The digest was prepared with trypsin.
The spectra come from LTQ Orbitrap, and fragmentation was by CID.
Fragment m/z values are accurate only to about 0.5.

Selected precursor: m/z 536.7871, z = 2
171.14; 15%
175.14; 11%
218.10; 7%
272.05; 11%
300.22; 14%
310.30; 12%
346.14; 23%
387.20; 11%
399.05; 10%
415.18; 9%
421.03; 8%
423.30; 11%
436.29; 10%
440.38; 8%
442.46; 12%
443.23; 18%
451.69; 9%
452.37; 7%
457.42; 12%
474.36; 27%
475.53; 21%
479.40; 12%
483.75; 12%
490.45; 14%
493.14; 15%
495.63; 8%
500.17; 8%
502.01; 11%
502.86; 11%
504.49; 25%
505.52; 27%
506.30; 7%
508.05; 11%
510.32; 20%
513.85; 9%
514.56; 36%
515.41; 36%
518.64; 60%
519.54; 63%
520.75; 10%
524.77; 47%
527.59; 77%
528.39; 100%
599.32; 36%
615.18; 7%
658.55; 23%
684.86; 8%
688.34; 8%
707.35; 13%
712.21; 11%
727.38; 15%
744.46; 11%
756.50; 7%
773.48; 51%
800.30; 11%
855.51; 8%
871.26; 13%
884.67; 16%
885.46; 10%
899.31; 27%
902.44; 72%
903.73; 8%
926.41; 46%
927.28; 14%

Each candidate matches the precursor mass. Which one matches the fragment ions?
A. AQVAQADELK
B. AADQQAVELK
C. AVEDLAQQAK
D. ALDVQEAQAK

C.

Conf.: 99%
Fragment annotation:
171.14  b2
218.10  y2
272.05  a3
300.22  b3
346.14  y3
387.20  a4 or y7^2+
415.18  b4
474.36  y4
510.32  b5-18
527.59  precursor-18^2+
599.32  b6
658.55  y6
727.38  b7
756.50  y7-17
773.48  y7
855.51  b8
902.44  y8
926.41  b9
927.28  b9 M+1